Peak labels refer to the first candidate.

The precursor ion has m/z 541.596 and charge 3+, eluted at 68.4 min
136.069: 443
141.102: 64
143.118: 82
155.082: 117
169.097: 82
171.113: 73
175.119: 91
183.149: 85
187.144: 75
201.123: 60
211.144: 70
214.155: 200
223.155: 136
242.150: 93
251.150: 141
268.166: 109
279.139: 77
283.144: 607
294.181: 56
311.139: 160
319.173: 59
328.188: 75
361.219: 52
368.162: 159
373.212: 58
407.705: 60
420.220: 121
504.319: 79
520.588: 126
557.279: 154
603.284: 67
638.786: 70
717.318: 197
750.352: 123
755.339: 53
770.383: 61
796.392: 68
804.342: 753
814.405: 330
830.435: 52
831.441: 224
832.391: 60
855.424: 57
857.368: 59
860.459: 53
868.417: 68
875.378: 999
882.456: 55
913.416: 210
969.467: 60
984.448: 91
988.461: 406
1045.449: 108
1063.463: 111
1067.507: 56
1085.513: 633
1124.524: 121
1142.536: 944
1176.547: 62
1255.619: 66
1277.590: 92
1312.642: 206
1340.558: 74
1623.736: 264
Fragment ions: 143.118 [internal GL-CO] | 155.082 [internal GP] | 171.113 [internal GL] | 175.119 [y1] | 183.149 [internal PL-CO] | 211.144 [internal PL] | 268.166 [internal LGP] | 283.144 [a2] | 311.139 [b2] | 319.173 [y3] | 368.162 [b3] | 420.220 [y4] | 557.279 [y5] | 804.342 [y7] | 857.368 [y8-H2O] | 875.378 [y8] | 988.461 [y9] | 1067.507 [y10-H2O] | 1085.513 [y10] | 1124.524 [y11-H2O] | 1142.536 [y11] | 1255.619 [y12] | 1312.642 [y13]
Proposed sequence: YFGLGPLASC(+57.02)HTSGR
ID confidence: 0.99
Mods: carbamidomethylation on C10 | Elemental formula: C71H107N21O21S | Calculated mass: 1621.7671 Da | Intensity explained: 58% | Bond coverage: 11 of 14 | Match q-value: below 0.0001 | From protein: Uncharacterized protein (g.14412, A0A1B6EI83) | Protein positions: 74-88 | Neutral mass: 1621.766 Da | Order taken from the database: Y1-F2, S9-C10, S13-G14

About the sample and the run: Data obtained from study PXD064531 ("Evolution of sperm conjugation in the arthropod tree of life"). Sample details: organism: Cuerna striata; material: spermatostyles (pooled from several males); extract: SDS-PAGE gel slice, in-gel tryptic digest; fraction: gel slice 3. Proteins were subjected to digestion with trypsin. Instrument: Orbitrap Fusion Lumos.